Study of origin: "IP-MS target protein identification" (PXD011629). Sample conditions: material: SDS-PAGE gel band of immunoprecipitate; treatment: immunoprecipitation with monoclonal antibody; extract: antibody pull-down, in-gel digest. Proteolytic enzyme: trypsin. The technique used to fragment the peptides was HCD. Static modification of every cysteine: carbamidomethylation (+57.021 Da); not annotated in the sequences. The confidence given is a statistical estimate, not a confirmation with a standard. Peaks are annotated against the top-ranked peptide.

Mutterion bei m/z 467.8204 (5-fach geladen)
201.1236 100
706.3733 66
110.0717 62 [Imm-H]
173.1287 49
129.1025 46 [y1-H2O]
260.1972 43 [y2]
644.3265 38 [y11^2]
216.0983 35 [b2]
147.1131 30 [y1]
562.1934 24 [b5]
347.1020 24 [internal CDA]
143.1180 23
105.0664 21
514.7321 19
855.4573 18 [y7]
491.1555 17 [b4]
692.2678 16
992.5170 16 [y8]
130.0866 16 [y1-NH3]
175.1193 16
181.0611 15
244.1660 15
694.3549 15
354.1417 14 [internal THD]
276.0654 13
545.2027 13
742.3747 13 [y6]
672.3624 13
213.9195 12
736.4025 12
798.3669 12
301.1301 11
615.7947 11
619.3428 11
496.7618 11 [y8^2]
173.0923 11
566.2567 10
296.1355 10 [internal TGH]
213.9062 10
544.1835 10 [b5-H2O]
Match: SQCDAASQTVTGHHLETHDLK 90%
Elemental formula: C95H151N31O36S | Theoretical neutral mass: 2334.0659 Da | Mass error: -0.1 ppm | Explained intensity: 46% | Protein match: A-kinase anchor protein 11 (AKAP11, Q9UKA4) | Organism: Homo sapiens | Precursor neutral mass: 2334.066 Da